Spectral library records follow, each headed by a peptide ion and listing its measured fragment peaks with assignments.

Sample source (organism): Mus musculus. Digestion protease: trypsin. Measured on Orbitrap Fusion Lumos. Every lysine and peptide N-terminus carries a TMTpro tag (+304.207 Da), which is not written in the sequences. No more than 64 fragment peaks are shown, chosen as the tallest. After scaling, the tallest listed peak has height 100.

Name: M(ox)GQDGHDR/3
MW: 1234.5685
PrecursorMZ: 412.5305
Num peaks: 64
110.071 38 imm. H
112.086 7 imm. R-NH3
116.071 5
141.065 6
154.086 28
158.092 9 y(1)-NH3+
161.002 5
167.093 9 internal GH-CO
171.113 6
175.119 92 y(1)+
178.061 7
186.087 6 internal GQ
195.087 19 internal GH
197.128 6
225.098 10 internal HD-CO
227.066 5
230.170 5
248.193 6
253.093 10 internal HD
258.931 6
273.119 9 y(2)-NH3+
284.087 9
287.169 5
290.145 53 y(2)+
292.104 7
300.130 7 y(5)++
305.214 97 whole tag
310.114 16 internal DGH
336.169 7
360.256 40
388.251 37
393.151 7
410.178 7 y(3)-NH3+
417.277 26
421.146 5
425.141 5 internal DGHD
427.204 40 y(3)+
445.272 42 b(2)-CH4SO+
449.188 5
452.249 74 b(1)+
460.262 6
462.299 77
467.199 9 y(4)-NH3+
484.226 100 y(4)+
509.271 16 b(2)+
526.297 5
536.172 5
564.216 12
573.331 9 b(3)-CH4SO+
581.242 9 y(5)-H2O+
599.252 55 y(5)+
609.237 6
688.357 7 b(4)-CH4SO+
692.274 12
710.285 34 y(6)-NH3+
725.835 29
749.290 15
766.319 5 y(7)-H2O+
767.307 12 y(7)-NH3+
784.331 17 y(7)+
850.344 9
853.401 25
867.368 7
1154.554 7
Reliability: 0.99

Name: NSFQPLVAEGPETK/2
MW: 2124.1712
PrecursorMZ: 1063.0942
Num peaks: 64
138.923 7
141.461 7
142.197 6
149.200 7
149.209 11
149.227 11
149.237 8
159.728 7
168.065 8
175.119 25
191.324 7
202.982 6
211.144 7 internal PL
230.170 38
232.177 11
232.987 6
251.390 7
278.966 7
305.214 38 whole tag
370.108 8
376.252 15
385.220 10
388.288 7
418.300 9
419.257 21 b(1)+
451.320 51 y(1)+
478.296 13 a(2)+
494.408 8
506.289 32 b(2)+
552.369 19 y(2)+
625.364 16 a(3)+
653.357 43 b(3)+
670.386 13
673.371 9
676.433 9
753.421 20 a(4)+
762.035 13
762.801 16
778.463 25 y(4)+
781.415 100 b(4)+
809.521 20
835.486 44 y(5)+
878.457 10
907.516 9
910.457 13
946.513 10 y(6)-H2O+
964.536 22
991.554 32 b(6)+
1027.985 9
1032.078 9
1035.562 45 y(7)+
1046.595 39
1090.619 22 b(7)+
1097.050 9
1134.634 10 y(8)+
1147.635 33
1158.398 9
1161.661 10 b(8)+
1291.710 15
1344.768 24 y(10)+
1347.715 8 b(10)+
1528.777 10
1971.047 18
1972.010 9
Reliability: 0.99

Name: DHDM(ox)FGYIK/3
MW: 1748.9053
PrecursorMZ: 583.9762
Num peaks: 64
110.071 13 imm. H
120.080 5 imm. F
136.075 9 imm. Y
175.118 3
230.170 9
233.180 2
249.159 2
253.093 2 internal HD
263.069 3 internal DM(ox)
267.116 2
270.147 2 b(2)-H2O++
305.214 9 whole tag
321.209 2
322.240 2
336.166 2
369.180 2
376.251 2
388.288 4
406.335 2
420.241 22 b(1)+
450.316 2
451.319 59 y(1)+
461.303 2
466.232 2
488.261 2
529.304 15 a(2)+
557.299 24 b(2)+
562.261 2
564.403 34 y(2)+
574.327 2
600.341 10
644.331 2 a(3)+
654.317 3 b(3)-H2O+
668.864 2
672.326 100 b(3)+
674.380 2
689.350 2
727.368 2
727.465 13 y(3)+
755.363 20 b(4)-CH4SO+
757.896 2
784.487 19 y(4)+
801.350 2 b(4)-H2O+
819.361 35 b(4)+
826.501 2
856.425 6
874.437 7
902.431 3 b(5)-CH4SO+
920.423 4
931.552 4 y(5)+
938.434 8 a(5)+
959.453 16 b(6)-CH4SO+
966.429 7 b(5)+
1005.441 2 b(6)-H2O+
1007.542 3
1013.538 2
1023.451 18 b(6)+
1094.524 3
1122.511 2 b(7)-CH4SO+
1158.518 4
1167.709 8
1499.871 2
1531.791 4
1686.915 2
Reliability: 0.99